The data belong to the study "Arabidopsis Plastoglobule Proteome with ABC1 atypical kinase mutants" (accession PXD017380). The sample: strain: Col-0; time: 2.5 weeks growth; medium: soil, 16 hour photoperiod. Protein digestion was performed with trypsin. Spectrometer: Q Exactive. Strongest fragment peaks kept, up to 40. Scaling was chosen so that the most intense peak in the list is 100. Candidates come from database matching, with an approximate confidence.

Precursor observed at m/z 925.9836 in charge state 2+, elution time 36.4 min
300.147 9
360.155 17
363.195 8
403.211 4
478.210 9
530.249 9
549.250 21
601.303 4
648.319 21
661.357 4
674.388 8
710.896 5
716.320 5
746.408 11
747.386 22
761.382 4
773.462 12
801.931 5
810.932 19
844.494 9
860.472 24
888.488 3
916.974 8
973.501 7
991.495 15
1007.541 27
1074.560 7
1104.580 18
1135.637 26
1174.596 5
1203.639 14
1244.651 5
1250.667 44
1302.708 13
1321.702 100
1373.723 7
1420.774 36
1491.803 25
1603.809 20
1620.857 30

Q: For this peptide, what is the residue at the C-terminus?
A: It is lysine (K).

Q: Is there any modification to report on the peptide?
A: No modifications to list.

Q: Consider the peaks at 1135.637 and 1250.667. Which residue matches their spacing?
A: The distance between the peaks is 115.030, which fits the residue mass of aspartate (D), 115.027.

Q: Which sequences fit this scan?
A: MVEAVADKFIVVADDTK (high)

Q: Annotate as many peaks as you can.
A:
b_3 360.155
y_3 363.195
y_4 478.210
y_5 549.250
b_6 601.303
y_6 648.319
y_12^2+ 661.357
y_13^2+ 710.896
b_7 716.320
y_14^2+ 746.408
y_7 747.386
y_15-H2O^2+ 801.931
y_15^2+ 810.932
y_8 860.472
p-H2O^2+ 916.974
b_9 991.495
y_9 1007.541
b_10 1104.580
y_10 1135.637
b_11 1203.639
y_11 1250.667
b_12 1302.708
y_12 1321.702
b_13 1373.723
y_13 1420.774
y_14 1491.803
b_15 1603.809
y_15 1620.857